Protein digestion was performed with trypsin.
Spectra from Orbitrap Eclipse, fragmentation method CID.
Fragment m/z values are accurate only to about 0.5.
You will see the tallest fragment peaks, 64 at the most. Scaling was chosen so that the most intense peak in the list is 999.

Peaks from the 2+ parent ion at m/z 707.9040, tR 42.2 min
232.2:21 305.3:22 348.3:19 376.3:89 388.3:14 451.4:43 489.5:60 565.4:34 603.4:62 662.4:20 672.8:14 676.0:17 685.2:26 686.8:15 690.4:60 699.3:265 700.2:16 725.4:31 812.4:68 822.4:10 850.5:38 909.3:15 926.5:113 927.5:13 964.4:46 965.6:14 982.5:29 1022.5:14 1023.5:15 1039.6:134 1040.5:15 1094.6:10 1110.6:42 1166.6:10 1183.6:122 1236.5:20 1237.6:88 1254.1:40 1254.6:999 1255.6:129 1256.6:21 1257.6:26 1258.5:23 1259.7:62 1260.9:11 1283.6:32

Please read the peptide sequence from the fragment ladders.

Precursor m/z = 707.9040, charge = 2+, neutral mass = 1413.793 Da.

y series, read from the C-terminus, starting from water plus a proton (19.018):
y1 451.4: +432.4 = K(+304.21)
y2 565.4: +114.0 = N
y3 725.4: +160.0 = C(+57.02)
y4 812.4: +87.0 = S
y5 926.5: +114.1 = N
y6 1039.6: +113.1 = L/I
Step from the last y ion to MH+: 375.2 = A with the terminal +304.21

The b series goes from the N-terminus, and its starting value is a proton (1.007):
b1 376.3: +375.3 = A with the terminal +304.21
b2 489.5: +113.2 = L/I
b3 603.4: +113.9 = N
b4 690.4: +87.0 = S
b5 850.5: +160.1 = C(+57.02)
b6 964.4: +113.9 = N
Gap from the last b ion to MH+ - H2O: 432.4 = K(+304.21)

The matched peptide is [+304.2071]-ALNSC[+57.0215]NK[+304.2071], calculated mass 1413.790 Da. Caveat: nothing in these steps tells L from I.

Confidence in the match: 99%
Ion assignments:
348.3 a1
376.3 b1
451.4 y1
489.5 b2
565.4 y2
603.4 b3
662.4 a4
690.4 b4
699.3 p-H2O²⁺
725.4 y3
812.4 y4
850.5 b5
926.5 y5
927.5 y5 M+1
964.4 b6
965.6 b6 M+1
1039.6 y6
1040.5 y6 M+1